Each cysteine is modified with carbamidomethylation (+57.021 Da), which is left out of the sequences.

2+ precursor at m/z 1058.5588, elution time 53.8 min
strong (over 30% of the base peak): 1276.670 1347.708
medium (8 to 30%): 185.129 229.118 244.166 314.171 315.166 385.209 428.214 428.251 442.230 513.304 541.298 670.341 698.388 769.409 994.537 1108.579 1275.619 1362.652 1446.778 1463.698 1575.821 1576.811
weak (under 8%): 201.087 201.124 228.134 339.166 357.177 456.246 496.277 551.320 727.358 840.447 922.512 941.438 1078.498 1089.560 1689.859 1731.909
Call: LAEAGVEVAPANPAQFGSFIK [99%]
Modified residues: none
Formula: C97H150N24O29
Explained intensity: 75%
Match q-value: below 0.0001
Observed mass: 2115.103 Da
Order not fixed by the main ion series: L1-A2, P10-A11, P13-Q15, G17-K21
Explained peaks: 185.129 b2 | 201.087 AE internal | 201.124 VE-CO internal | 228.134 AGV internal | 229.118 VE internal | 314.171 b3 | 357.177 EAGV internal | 385.209 b4 | 442.230 b5 | 513.304 a6 | 541.298 b6 | 551.320 y5 | 670.341 b7 | 698.388 y6 | 769.409 b8 | 840.447 b9 | 994.537 y9 | 1108.579 y10 | 1276.670 y12 | 1347.708 y13 | 1446.778 y14 | 1575.821 y15 | 1576.811 y15 iso1 | 1731.909 y17

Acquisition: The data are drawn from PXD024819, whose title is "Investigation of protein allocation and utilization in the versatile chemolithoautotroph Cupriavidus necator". The sample was prepared from Cupriavidus necator H16. Conditions of this sample: strain: H16 (DSM 428); genome: GCA_000009285.2; material: whole cells; setting: chemostat steady state; medium: minimal medium, ammonium limitation (fructose carbon source); dilution rate: 0.25 per hour. Proteins were digested with trypsin. Instrument: Q Exactive HF; fragmentation: HCD.